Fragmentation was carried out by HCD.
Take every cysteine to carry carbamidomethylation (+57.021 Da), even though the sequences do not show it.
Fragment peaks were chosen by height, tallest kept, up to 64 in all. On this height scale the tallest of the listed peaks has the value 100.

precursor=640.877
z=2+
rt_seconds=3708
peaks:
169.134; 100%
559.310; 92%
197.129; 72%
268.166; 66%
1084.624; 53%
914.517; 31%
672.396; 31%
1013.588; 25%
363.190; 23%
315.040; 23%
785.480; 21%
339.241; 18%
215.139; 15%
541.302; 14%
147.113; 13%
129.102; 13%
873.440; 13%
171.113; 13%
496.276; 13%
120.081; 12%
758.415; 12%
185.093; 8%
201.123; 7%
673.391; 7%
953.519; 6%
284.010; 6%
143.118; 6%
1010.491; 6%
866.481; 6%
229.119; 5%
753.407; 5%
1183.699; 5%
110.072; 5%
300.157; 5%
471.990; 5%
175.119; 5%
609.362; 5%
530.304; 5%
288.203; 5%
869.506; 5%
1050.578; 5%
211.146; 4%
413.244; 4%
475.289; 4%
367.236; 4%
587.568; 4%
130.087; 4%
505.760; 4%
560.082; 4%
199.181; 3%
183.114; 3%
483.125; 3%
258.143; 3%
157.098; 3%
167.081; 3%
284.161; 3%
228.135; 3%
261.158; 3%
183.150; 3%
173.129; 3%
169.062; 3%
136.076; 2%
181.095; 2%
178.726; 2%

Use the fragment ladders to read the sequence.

Precursor at m/z 640.877 and 2+, hence neutral mass 1279.739 Da.

y ladder, starting at 19.018 for water plus a proton, read from the C-terminus:
y1 147.113: +128.095 = K
y3 363.190: +216.077 = a mass that would fit D + T, or E + S
y5 559.310: +196.120 = a mass that would fit P + V
y6 672.396: +113.086 = L/I
y7 785.480: +113.084 = L/I
y8 914.517: +129.037 = E
y9 1013.588: +99.071 = V
y10 1084.624: +71.036 = A
y11 1183.699: +99.075 = V
From the end of the y ladder to the whole peptide (MH+): 97.05 = P

b series | from N-terminus | start H+ (1.007):
b2 197.129: +196.122 = a mass that would fit P + V
b3 268.166: +71.037 = A
b4 367.236: +99.070 = V
b5 496.276: +129.040 = E
b6 609.362: +113.086 = L/I

From these steps alone: PVAVELL<196.120><216.077>K. Leu and Ile weigh the same, so both are written L.

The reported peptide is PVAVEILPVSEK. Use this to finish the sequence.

PV weighs 196.121, for the gap of 196.120.
SE weighs 216.075, for the gap of 216.077.
Total: 1279.739 Da calculated, 1279.739 Da from the precursor.

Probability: 0.99
Fragment ions: y1-H2O+ (129.102); y1-NH3+ (130.087); int. VA-CO (143.118); y1+ (147.113); a2+ (169.134); int. VA (171.113); int. LP-CO (183.150); b2+ (197.129); int. VE-CO (201.123); int. LP (211.146); int. VE (229.119); y2-H2O+ (258.143); b3+ (268.166); int. PVS (284.161); int. AVE (300.157); a4+ (339.241); y3+ (363.190); b4+ (367.236); int. AVEI (413.244); b5+ (496.276); y5-H2O+ (541.302); y5+ (559.310); b6+ (609.362); y6+ (672.396); y7+ (785.480); y8+ (914.517); y9+ (1013.588); y10+ (1084.624); y11+ (1183.699)